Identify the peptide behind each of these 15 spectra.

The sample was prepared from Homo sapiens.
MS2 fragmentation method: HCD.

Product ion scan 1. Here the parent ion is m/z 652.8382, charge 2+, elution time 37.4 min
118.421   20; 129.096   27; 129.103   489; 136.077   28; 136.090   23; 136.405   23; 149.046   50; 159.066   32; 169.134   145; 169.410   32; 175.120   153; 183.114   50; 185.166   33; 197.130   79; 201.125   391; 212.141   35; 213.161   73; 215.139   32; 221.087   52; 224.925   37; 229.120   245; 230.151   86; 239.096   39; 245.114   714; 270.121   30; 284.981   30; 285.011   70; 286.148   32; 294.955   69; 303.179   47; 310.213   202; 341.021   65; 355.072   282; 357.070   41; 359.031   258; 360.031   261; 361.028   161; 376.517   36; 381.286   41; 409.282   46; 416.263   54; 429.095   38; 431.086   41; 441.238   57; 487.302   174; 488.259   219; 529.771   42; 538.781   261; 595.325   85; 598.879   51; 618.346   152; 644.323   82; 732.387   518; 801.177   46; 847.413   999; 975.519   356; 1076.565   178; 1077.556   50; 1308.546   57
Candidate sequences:
1. DLTKDNMALQR, probability 99%
Assigned peaks:
175.120	y1+
197.130	internal LT-H2O
201.125	a2+
212.141	internal TK-H2O
215.139	internal LT
229.120	b2+
230.151	internal TK
286.148	y2-NH3+
303.179	y2+
416.263	y3+
441.238	b4-NH3+
487.302	y4+
488.259	y8++
529.771	y9-H2O++
538.781	y9++
595.325	y10++
618.346	y5+
644.323	parent-NH3++
732.387	y6+
847.413	y7+
975.519	y8+
1076.565	y9+

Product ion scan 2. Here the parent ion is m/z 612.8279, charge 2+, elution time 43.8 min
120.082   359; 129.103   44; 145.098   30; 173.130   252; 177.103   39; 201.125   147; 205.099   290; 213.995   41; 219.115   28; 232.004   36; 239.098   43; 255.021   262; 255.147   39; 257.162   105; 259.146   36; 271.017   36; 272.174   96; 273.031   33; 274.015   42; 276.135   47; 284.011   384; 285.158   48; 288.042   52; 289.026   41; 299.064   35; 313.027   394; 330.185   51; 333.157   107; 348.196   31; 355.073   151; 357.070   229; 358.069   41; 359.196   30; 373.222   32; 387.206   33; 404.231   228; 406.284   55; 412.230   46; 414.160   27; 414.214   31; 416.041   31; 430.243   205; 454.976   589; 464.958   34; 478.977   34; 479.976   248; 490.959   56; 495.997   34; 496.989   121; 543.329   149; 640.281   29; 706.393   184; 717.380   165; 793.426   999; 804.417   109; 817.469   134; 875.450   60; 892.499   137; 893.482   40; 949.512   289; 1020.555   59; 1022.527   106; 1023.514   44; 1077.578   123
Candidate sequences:
1. FGAGVSYIGTPR, probability 99%
Assigned peaks:
120.082	imm(F)
177.103	a2+
205.099	b2+
255.147	y2-NH3+
272.174	y2+
276.135	b3+
285.158	internal GAGV
333.157	b4+
373.222	y3+
412.230	y4-H2O+
414.214	b5-H2O+
430.243	y4+
543.329	y5+
706.393	y6+
793.426	y7+
892.499	y8+
949.512	y9+
1020.555	y10+
1077.578	y11+

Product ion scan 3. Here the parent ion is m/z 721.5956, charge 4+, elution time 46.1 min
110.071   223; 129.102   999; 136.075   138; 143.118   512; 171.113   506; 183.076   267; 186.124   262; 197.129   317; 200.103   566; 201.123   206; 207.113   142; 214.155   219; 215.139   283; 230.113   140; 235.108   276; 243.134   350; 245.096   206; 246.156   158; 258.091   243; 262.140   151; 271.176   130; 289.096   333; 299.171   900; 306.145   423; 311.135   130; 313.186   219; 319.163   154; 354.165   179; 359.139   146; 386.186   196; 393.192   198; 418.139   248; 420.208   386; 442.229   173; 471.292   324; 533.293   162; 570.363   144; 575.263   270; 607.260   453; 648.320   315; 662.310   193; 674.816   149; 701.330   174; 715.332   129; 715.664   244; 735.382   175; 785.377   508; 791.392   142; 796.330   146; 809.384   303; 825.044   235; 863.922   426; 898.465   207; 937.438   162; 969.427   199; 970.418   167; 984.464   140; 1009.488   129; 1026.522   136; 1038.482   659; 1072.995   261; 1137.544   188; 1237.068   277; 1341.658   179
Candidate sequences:
1. VAQLEAQC(+57.02)QEPC(+57.02)KDTVQIHDITGKD, probability 99%
Assigned peaks:
110.071	imm(H)
143.118	a2+
171.113	b2+
262.140	y2+
271.176	a3+
299.171	b3+
313.186	internal AQL
319.163	y3+
386.186	internal PC(+57.02)K
393.192	y7++
418.139	internal C(+57.02)QE
420.208	y4+
442.229	internal AQLE
533.293	y5+
648.320	y6+
701.330	internal PC(+57.02)KDTV
715.332	y18+++
715.664	y18+++ isotope
735.382	y13++
785.377	y7+
863.922	y15++
898.465	y8+
1009.488	y9-NH3+
1026.522	y9+
1341.658	y12+

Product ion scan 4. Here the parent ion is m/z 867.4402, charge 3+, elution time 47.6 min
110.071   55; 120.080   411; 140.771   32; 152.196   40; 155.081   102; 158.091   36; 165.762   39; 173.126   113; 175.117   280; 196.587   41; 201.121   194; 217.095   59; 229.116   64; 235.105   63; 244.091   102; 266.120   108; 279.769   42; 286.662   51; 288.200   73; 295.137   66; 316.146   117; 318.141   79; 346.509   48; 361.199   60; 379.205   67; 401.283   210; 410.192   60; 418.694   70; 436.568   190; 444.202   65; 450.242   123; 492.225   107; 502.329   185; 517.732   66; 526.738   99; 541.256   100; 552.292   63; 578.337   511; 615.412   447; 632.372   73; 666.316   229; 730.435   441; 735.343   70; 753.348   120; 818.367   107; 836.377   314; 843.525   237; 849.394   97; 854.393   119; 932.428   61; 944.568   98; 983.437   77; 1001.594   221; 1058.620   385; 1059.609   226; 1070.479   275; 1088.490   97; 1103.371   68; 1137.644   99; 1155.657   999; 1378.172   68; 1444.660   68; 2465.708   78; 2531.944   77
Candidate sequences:
1. HQLATDSTFSLDQPGGTLDLTLIR isolated at M+1, probability 90%
Assigned peaks:
110.071	imm(H)
120.080	imm(F)
155.081	internal PG
158.091	y1-NH3+
173.126	internal SL-CO
175.117	y1+
201.121	internal SL
217.095	internal FS-H2O
229.116	internal LD
235.105	internal FS
244.091	internal DQ
266.120	b2+
288.200	y2+
316.146	internal SLD
361.199	b3-H2O+
379.205	b3+
401.283	y3+
418.694	b8-H2O++
444.202	internal SLDQ
450.242	b4+
492.225	b9-H2O++
502.329	y4+
541.256	internal PGGTLD
578.337	y11++
615.412	y5+
666.316	b6+
730.435	y6+
735.343	b7-H2O+
753.348	b7+
836.377	b8-H2O+
843.525	y7+
854.393	b8+
944.568	y8+
983.437	b9-H2O+
1001.594	y9+
1058.620	y10+
1070.479	b10-H2O+
1088.490	b10+
1137.644	y11-H2O+
1155.657	y11+
1444.660	b13+

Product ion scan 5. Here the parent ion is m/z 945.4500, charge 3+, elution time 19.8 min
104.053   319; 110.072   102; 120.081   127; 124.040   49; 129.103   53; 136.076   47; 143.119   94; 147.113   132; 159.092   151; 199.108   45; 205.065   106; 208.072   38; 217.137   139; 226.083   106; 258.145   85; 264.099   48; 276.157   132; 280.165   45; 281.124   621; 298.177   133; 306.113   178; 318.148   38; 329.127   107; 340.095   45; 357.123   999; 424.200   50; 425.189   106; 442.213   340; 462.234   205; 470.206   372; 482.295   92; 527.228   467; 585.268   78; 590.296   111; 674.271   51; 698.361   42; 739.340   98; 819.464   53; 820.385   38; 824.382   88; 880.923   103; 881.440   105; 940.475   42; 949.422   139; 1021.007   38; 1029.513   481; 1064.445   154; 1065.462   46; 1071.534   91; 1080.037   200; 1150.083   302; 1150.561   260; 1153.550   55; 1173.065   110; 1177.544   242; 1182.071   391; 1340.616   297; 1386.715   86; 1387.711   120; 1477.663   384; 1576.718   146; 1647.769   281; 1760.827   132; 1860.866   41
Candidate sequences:
1. Q(+0.98)NMIGMTPTVIAVHYLDETEQWEK, probability 90%
2. QN(+0.98)MIGMTPTVIAVHYLDETEQWEK, probability 5%
Too few site-determining ions to place the modification firmly.
Assigned peaks for the leading candidate:
104.053	imm(M)
110.072	imm(H)
129.103	y1-H2O+
136.076	imm(Y)
147.113	y1+
159.092	imm(W)
199.108	internal TP
226.083	b2-H2O+
258.145	y2-H2O+
276.157	y2+
280.165	internal PTV-H2O
298.177	internal PTV
357.123	b3-H2O+
462.234	y3+
470.206	b4-H2O+
482.295	internal PTVIA
527.228	b5-H2O+
590.296	y4+
739.340	y11++
820.385	y6+
824.382	y13++
880.923	y14++
949.422	y7+
1021.007	y17-NH3++
1029.513	y17++
1064.445	y8+
1071.534	y18-NH3++
1080.037	y18++
1177.544	y9+
1340.616	y10+
1477.663	y11+
1576.718	y12+
1647.769	y13+
1760.827	y14+

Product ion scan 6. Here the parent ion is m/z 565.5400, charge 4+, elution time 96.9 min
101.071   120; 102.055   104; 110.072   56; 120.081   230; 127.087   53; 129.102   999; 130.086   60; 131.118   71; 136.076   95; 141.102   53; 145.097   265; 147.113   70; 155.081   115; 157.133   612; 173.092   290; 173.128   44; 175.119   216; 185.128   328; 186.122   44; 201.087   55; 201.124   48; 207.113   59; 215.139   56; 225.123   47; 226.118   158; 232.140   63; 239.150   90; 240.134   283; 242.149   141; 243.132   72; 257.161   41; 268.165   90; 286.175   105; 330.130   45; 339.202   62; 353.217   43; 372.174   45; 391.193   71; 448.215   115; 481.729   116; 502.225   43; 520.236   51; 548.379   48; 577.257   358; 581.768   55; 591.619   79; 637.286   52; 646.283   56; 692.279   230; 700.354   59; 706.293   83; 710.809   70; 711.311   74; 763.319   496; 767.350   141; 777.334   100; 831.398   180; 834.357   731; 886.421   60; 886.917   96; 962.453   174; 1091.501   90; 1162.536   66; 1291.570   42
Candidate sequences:
1. LATALQKLEEAEKAADESERG, probability 99%
Assigned peaks:
101.071	imm(Q)
102.055	imm(E)
145.097	internal AT-CO
155.081	internal AT-H2O
157.133	a2+
173.092	internal AT
185.128	b2+
201.087	internal EA
215.139	internal LE-CO
225.123	internal LE-H2O
232.140	y2+
242.149	internal LQ
243.132	internal LE
257.161	internal QK
268.165	b3-H2O+
286.175	b3+
330.130	internal EEA
339.202	b4-H2O+
372.174	internal LEE
448.215	y4+
481.729	y9++
502.225	internal ESER
577.257	y5+
581.768	y11++
637.286	y12-H2O++
646.283	y12++
692.279	y6+
710.809	y13++
711.311	y13++ isotope
763.319	y7+
767.350	y14++
831.398	y15++
834.357	y8+
886.421	y16-H2O++
886.917	y16-NH3++
962.453	y9+
1091.501	y10+
1162.536	y11+
1291.570	y12+

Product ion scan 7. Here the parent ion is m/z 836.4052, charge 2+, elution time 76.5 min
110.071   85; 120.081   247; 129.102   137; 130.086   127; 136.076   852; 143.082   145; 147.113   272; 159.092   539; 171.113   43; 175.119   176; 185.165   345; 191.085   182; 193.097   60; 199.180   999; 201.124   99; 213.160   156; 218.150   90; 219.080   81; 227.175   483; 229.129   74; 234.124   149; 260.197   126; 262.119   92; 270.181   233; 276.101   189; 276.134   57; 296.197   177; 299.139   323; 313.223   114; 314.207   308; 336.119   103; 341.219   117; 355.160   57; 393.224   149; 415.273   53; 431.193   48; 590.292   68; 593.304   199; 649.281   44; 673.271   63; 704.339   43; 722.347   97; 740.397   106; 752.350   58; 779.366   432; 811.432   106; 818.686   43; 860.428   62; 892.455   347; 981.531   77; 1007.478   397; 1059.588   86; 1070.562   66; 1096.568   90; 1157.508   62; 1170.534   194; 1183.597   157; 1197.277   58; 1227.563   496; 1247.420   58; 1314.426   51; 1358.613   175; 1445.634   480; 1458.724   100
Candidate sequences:
1. LISMGYDLGEAEFAR, probability 99%
Assigned peaks:
120.081	imm(F)
136.076	imm(Y)
171.113	internal LG
175.119	y1+
191.085	internal SM-CO
199.180	a2+
201.124	internal IS
219.080	internal SM
227.175	b2+
229.129	y2-NH3+
276.101	internal SMG
296.197	b3-H2O+
314.207	b3+
336.119	internal GYD
393.224	y3+
593.304	y5+
704.339	y6-H2O+
722.347	y6+
779.366	y7+
892.455	y8+
1007.478	y9+
1170.534	y10+
1227.563	y11+
1358.613	y12+
1445.634	y13+

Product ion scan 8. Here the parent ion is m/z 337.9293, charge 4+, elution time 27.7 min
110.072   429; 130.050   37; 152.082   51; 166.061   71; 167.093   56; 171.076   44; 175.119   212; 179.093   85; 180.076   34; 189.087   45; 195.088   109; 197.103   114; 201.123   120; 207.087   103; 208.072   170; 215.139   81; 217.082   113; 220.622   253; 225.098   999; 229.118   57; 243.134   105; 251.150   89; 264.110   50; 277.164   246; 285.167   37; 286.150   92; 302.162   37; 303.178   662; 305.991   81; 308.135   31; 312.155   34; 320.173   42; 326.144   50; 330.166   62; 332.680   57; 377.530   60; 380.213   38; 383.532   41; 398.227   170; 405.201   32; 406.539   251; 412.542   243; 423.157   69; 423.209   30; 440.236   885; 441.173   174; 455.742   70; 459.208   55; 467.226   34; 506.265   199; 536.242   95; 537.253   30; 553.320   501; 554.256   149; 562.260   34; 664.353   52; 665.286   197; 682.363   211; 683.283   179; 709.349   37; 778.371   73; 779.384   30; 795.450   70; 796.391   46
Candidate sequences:
1. LSHTDLELHQR, probability 99%
Assigned peaks:
110.072	imm(H)
175.119	y1+
189.087	internal TD-CO
197.103	internal SH-CO
201.123	b2+
207.087	internal SH-H2O
215.139	internal LE-CO
217.082	internal TD
220.622	y3++
225.098	internal SH
229.118	internal DL
243.134	internal LE
251.150	internal LH
277.164	y4++
285.167	y2-H2O+
286.150	y2-NH3+
303.178	y2+
308.135	internal SHT-H2O
312.155	internal TDL-H2O
320.173	b3-H2O+
326.144	internal SHT
330.166	internal TDL
332.680	y5-H2O++
383.532	y9+++
398.227	y6++
412.542	y10+++
423.209	y3-NH3+
440.236	y3+
441.173	internal SHTD
455.742	y7++
459.208	internal TDLE
467.226	internal HTDL
506.265	y8++
536.242	b5-H2O+
553.320	y4+
554.256	b5+
664.353	y5-H2O+
682.363	y5+
778.371	b7-H2O+
795.450	y6+
796.391	b7+

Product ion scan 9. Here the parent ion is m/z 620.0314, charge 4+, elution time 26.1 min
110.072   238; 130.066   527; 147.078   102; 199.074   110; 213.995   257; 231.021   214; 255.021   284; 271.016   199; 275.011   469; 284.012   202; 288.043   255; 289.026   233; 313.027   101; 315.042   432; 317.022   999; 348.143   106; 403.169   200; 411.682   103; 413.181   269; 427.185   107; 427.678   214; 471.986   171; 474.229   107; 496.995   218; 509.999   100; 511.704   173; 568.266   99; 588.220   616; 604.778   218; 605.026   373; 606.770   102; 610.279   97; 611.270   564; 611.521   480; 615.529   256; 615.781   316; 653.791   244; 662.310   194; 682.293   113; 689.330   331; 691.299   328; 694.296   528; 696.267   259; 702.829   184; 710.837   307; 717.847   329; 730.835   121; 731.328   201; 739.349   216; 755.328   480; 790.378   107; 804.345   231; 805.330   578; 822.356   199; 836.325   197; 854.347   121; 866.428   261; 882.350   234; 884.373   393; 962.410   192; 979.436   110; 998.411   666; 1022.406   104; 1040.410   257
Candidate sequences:
1. QSESSHGWTGPSTGVR(+0.98)QGSHHEQ, probability 85%
Assigned peaks:
110.072	imm(H)
147.078	y1+
199.074	b2-NH3+
348.143	b7-H2O++
403.169	y7-NH3++
411.682	y7++
413.181	y3+
474.229	y13+++
568.266	y10++
610.279	y11-NH3++
615.529	parent-H2O++++
615.781	parent-H2O++++ isotope
653.791	y12-NH3++
662.310	y12++
691.299	b14-H2O++
694.296	y6+
696.267	b7-NH3+
710.837	y13++
730.835	y14-NH3++
739.349	y14++
804.345	y7-H2O+
805.330	y7-NH3+
822.356	y7+
882.350	b8-NH3+
962.410	y8-NH3+
979.436	y8+
1040.410	b10-NH3+

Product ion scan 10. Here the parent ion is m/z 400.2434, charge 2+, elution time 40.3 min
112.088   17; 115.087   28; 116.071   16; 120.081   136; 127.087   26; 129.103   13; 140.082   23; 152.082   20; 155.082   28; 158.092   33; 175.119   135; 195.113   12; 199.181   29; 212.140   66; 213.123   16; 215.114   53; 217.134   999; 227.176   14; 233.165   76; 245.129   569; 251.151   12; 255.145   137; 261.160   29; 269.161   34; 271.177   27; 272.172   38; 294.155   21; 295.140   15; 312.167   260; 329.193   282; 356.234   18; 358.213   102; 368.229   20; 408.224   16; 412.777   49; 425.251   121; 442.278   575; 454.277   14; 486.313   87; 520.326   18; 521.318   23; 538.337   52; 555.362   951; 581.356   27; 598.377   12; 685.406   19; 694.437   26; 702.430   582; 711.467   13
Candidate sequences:
1. PFILGPR, probability 99%
Assigned peaks:
112.088	imm(R-NH3)
120.081	imm(F)
127.087	internal GP-CO
155.082	internal GP
158.092	y1-NH3+
175.119	y1+
199.181	internal IL-CO
217.134	a2+
227.176	internal IL
233.165	internal FI-CO
245.129	b2+
255.145	y2-NH3+
261.160	internal FI
272.172	y2+
312.167	y3-NH3+
329.193	y3+
358.213	b3+
425.251	y4-NH3+
442.278	y4+
538.337	y5-NH3+
555.362	y5+
685.406	y6-NH3+
702.430	y6+

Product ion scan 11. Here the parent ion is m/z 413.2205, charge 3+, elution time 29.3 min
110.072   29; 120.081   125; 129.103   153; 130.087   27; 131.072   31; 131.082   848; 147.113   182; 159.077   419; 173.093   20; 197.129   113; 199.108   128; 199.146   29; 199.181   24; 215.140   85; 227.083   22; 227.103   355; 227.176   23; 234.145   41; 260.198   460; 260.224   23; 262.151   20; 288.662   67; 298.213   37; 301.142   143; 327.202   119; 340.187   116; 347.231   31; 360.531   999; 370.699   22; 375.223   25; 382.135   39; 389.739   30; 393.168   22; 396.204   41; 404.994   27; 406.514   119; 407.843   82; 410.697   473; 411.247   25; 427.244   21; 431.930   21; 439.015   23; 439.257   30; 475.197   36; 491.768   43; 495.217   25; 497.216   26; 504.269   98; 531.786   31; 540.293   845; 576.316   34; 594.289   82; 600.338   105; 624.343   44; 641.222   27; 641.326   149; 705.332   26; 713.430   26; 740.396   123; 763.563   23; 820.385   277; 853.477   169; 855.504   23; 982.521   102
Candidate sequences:
1. SAPEIVHEDLK, probability 99%
Assigned peaks:
110.072	imm(H)
129.103	y1-H2O+
130.087	y1-NH3+
131.082	a2+
147.113	y1+
159.077	b2+
199.108	internal PE-CO
227.103	internal PE
260.198	y2+
340.187	internal PEI
360.531	y9+++
370.699	y6++
375.223	y3+
382.135	internal HED
427.244	y7++
439.257	internal PEIV
491.768	y8++
495.217	internal HEDL
504.269	y4+
540.293	y9++
576.316	internal PEIVH
641.326	y5+
740.396	y6+
853.477	y7+
982.521	y8+

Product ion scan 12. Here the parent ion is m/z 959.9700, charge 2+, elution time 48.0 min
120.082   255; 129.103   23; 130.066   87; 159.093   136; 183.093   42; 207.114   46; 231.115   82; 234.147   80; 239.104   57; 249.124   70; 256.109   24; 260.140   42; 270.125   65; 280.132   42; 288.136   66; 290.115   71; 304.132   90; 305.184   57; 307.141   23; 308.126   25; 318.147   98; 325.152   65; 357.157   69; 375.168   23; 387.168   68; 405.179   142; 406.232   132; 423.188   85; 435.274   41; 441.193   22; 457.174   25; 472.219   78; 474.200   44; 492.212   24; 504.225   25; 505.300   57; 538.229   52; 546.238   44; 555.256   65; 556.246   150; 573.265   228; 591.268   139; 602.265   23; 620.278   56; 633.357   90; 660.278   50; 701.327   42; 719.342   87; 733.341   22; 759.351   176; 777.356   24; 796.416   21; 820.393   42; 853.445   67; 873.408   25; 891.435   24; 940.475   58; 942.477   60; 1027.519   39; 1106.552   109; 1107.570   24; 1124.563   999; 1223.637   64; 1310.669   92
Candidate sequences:
1. SSFTWSVPSSGYGAVTASK, probability 99%
Assigned peaks:
120.082	imm(F)
129.103	y1-H2O+
159.093	imm(W)
231.115	internal FT-H2O
234.147	y2+
249.124	internal FT
260.140	internal TW-CO
270.125	internal TW-H2O
288.136	internal TW
290.115	internal SGY-H2O
304.132	b3-H2O+
305.184	y3+
308.126	internal SGY
357.157	internal TWS-H2O
375.168	internal TWS
405.179	b4-H2O+
406.232	y4+
423.188	b4+
492.212	internal PSSGY
505.300	y5+
591.268	b5-H2O+
633.357	y7+
777.356	b7-H2O+
796.416	y8+
853.445	y9+
940.475	y10+
1027.519	y11+
1106.552	y12-H2O+
1124.563	y12+
1223.637	y13+
1310.669	y14+

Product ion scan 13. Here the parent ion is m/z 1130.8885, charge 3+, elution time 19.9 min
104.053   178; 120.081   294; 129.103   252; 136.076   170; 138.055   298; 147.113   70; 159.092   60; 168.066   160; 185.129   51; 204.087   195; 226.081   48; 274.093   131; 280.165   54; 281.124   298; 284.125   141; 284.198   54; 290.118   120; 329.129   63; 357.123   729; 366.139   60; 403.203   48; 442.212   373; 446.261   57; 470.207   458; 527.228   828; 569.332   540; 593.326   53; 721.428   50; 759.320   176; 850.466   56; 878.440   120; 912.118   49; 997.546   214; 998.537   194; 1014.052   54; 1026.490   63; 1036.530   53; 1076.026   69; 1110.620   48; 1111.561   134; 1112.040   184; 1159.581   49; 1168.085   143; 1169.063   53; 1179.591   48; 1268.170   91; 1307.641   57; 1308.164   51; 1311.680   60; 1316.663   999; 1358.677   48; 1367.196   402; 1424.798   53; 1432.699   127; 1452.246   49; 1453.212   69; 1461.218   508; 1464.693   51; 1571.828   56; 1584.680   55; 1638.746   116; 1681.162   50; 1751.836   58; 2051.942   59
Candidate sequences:
1. (-17.03)-QNMIGMTPTVIAVHYLDETEQWEKFGLEK, probability 99%
Assigned peaks:
104.053	imm(M)
120.081	imm(F)
129.103	y1-H2O+
136.076	imm(Y)
147.113	y1+
159.092	imm(W)
185.129	internal IA
226.081	b2+
284.198	internal VIA
290.118	internal GMT
329.129	a3+
357.123	b3+
403.203	internal IGMT
442.212	a4+
446.261	y4+
470.207	b4+
527.228	b5+
593.326	y5+
721.428	y6+
759.320	b7+
850.466	y7+
1026.490	y16++
1036.530	y8+
1076.026	y17++
1111.561	y18++
1159.581	y19-NH3++
1168.085	y19++
1169.063	b21-H2O++
1307.641	y22-H2O++
1308.164	y22-NH3++
1316.663	y22++
1358.677	y23-NH3++
1367.196	y23++
1432.699	y24++
1452.246	y25-H2O++
1461.218	y25++
1464.693	b25-NH3++
1638.746	y13+
1751.836	y14+
2051.942	y16+

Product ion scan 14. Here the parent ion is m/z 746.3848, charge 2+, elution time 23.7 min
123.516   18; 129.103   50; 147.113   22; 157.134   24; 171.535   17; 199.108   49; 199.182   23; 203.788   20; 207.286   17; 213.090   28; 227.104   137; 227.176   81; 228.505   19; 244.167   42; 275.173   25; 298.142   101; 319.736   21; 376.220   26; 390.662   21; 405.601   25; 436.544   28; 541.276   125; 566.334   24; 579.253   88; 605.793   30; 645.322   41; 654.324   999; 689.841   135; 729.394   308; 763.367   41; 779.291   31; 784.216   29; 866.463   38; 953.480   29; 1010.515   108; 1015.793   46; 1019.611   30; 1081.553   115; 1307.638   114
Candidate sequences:
1. LAPEAGSHPQQTQK, probability 99%
Assigned peaks:
129.103	y1-H2O+
147.113	y1+
157.134	a2+
199.108	internal PE-CO
227.104	internal PE
275.173	y2+
298.142	internal APE
376.220	y3+
541.276	y10++
579.253	internal PEAGSH
605.793	y11++
645.322	y12-H2O++
654.324	y12++
689.841	y13++
729.394	y6+
763.367	b8+
866.463	y7+
953.480	y8+
1010.515	y9+
1081.553	y10+
1307.638	y12+

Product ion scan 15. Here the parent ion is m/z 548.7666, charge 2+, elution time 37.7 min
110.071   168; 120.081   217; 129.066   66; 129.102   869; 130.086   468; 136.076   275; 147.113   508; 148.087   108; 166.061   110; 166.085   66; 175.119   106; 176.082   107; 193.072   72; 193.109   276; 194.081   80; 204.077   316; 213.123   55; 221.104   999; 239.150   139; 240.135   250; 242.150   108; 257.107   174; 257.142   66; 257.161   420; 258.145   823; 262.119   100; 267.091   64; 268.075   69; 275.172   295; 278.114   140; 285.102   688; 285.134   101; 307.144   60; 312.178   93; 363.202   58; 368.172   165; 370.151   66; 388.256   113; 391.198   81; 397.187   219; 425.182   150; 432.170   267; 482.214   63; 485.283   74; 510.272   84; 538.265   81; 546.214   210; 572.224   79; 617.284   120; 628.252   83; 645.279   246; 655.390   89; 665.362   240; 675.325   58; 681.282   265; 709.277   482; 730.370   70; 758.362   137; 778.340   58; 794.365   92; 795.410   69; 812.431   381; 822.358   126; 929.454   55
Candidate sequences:
1. M(+15.99)HFGGYIQK, probability 99%
Assigned peaks:
110.071	imm(H)
120.081	imm(F)
129.102	y1-H2O+
130.086	y1-NH3+
136.076	imm(Y)
147.113	y1+
221.104	b2-CH4SO+
242.150	internal IQ
257.107	a2+
257.142	internal HF-CO
257.161	y2-H2O+
258.145	y2-NH3+
262.119	internal FGG
267.091	b2-H2O+
275.172	y2+
278.114	internal GGY
285.102	b2+
285.134	internal HF
368.172	b3-CH4SO+
388.256	y3+
391.198	internal GGYI
425.182	internal FGGY
432.170	b3+
482.214	b5-CH4SO+
546.214	b5+
645.279	b6-CH4SO+
665.362	y6+
681.282	a6+
709.277	b6+
758.362	b7-CH4SO+
794.365	a7+
795.410	y7-NH3+
812.431	y7+
822.358	b7+